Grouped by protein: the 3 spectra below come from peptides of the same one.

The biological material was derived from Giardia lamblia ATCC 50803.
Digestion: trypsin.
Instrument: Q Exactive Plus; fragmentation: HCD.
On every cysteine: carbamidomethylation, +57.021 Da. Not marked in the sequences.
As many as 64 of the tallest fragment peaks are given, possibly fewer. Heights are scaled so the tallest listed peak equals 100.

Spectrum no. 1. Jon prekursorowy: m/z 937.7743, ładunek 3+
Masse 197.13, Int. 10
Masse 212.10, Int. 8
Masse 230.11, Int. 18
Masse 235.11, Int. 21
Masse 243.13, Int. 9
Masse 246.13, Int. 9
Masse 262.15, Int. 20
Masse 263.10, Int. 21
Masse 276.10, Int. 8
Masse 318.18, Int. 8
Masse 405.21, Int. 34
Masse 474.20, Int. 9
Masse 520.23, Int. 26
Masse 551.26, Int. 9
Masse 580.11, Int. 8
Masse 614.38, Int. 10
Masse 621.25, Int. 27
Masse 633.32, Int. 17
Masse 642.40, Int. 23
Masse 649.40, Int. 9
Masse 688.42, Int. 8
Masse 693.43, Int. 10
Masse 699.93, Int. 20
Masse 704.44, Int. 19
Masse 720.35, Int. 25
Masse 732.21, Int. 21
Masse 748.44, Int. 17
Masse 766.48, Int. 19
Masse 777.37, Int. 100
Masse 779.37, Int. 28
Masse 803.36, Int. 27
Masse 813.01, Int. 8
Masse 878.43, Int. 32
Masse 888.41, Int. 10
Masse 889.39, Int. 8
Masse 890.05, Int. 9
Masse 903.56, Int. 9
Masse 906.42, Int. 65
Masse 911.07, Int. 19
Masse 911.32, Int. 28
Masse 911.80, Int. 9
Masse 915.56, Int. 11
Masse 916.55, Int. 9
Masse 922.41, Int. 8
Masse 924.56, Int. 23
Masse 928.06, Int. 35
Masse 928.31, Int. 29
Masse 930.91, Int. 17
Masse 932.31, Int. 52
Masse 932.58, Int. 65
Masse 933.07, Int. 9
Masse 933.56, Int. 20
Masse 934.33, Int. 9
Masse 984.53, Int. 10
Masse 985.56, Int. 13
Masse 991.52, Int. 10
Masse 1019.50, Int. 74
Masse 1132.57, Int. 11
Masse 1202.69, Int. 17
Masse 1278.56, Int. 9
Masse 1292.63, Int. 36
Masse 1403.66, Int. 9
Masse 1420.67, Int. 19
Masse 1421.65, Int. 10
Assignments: 318.18: y3, 405.21: y4, 520.23: y5, 633.32: y6, 720.35: y7, 777.37: y8, 906.42: y9, 1019.50: y10, 1132.57: y11, 1292.63: y12, 1420.67: y13, 263.10: b2, 621.25: b5, 922.41: b8, 1278.56: b11, 889.39: y9-NH3, 1403.66: y13-NH3, 474.20: b4-H2O, 803.36: b7-H2O, 235.11: a2, 212.10: int. TQ-H2O, 230.11: int. TQ, 243.13: int. LE
Top hit: DFTQESLTNNQIQCILEGSLDSNGK - confident

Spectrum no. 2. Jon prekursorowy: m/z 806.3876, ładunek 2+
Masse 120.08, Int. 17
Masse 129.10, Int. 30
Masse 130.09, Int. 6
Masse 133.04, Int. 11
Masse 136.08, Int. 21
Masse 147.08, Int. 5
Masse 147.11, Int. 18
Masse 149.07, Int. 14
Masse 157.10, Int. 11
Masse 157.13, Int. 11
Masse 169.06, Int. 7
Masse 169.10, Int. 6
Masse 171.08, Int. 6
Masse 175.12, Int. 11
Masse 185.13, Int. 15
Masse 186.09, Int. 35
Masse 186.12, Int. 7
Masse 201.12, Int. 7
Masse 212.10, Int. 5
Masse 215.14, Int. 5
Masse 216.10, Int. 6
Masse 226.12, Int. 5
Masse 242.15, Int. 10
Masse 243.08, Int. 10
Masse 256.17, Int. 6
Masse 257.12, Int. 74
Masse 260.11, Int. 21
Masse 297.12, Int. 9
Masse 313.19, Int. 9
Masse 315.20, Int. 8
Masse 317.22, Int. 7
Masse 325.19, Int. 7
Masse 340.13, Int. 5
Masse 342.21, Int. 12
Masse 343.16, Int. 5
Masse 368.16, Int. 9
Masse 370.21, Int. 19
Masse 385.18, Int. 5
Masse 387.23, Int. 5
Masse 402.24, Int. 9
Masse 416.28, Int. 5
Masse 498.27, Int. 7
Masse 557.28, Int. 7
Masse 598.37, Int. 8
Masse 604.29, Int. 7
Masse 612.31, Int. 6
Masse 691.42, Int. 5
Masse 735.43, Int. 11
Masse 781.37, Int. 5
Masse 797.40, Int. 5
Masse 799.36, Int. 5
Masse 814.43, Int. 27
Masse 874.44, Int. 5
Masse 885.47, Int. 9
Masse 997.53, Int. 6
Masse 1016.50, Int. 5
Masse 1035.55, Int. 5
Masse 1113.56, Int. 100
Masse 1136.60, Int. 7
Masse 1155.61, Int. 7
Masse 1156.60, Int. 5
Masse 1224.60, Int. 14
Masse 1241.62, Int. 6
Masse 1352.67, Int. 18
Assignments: 147.11: y1, 317.22: y3, 416.28: y4, 691.42: y6, 1035.55: y9, 1136.60: y10, 1352.67: y12, 260.11: b2, 129.10: y1-H2O, 130.09: y1-NH3, 243.08: b2-NH3, 120.08: imm. F
Top hit: MQSETNTEFQVGLK - confident

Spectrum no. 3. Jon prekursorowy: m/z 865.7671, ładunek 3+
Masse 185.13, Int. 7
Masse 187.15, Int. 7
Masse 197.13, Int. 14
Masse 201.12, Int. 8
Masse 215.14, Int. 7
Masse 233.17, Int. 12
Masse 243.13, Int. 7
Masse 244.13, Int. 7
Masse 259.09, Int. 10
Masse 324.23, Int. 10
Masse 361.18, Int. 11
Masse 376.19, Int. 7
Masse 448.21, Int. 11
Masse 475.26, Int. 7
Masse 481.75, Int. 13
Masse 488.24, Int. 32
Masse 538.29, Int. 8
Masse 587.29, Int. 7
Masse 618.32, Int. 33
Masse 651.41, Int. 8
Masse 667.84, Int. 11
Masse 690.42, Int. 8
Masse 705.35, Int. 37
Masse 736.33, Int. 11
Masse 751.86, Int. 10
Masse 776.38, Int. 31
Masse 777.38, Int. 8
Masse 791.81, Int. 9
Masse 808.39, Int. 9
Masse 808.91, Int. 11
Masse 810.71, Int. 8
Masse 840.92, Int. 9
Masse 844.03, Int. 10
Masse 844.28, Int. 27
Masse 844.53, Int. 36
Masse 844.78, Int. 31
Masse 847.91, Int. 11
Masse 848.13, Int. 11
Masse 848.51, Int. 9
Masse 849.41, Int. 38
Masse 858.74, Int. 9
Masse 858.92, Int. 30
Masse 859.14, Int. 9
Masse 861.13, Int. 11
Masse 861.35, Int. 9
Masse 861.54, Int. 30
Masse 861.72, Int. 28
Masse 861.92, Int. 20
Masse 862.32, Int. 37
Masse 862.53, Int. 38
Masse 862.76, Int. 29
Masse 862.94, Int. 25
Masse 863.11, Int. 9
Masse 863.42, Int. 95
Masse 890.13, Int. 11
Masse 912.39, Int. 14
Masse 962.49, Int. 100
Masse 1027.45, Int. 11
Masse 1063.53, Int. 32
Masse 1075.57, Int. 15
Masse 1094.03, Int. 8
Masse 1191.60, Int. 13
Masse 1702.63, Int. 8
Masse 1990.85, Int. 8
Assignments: 361.18: y3, 448.21: y4, 618.32: y6, 705.35: y7, 776.38: y8, 863.42: y9, 1063.53: y11, 1191.60: y12, 736.33: b7, 849.41: b8, 962.49: b9, 481.75: b9++, 1075.57: b10, 538.29: b10++, 587.29: y12-H2O++, 751.86: y15-H2O++, 808.39: b15-H2O++, 185.13: int. AL, 201.12: int. TV, 215.14: int. LE-CO, 243.13: int. LE, 259.09: int. EE
Top hit: DPTHDVALLLEEAQTVSASGISGER - confident

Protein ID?
Uncharacterized protein (GL50803_008726, A8BUF3, Giardia intestinalis).

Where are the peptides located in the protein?
MQSETNTEFQVGLK (196-209), DPTHDVALLLEEAQTVSASGISGER (307-331), DFTQESLTNNQIQCILEGSLDSNGK (693-717).

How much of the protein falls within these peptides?
They cover 7% of the protein, 64 of its 968 residues.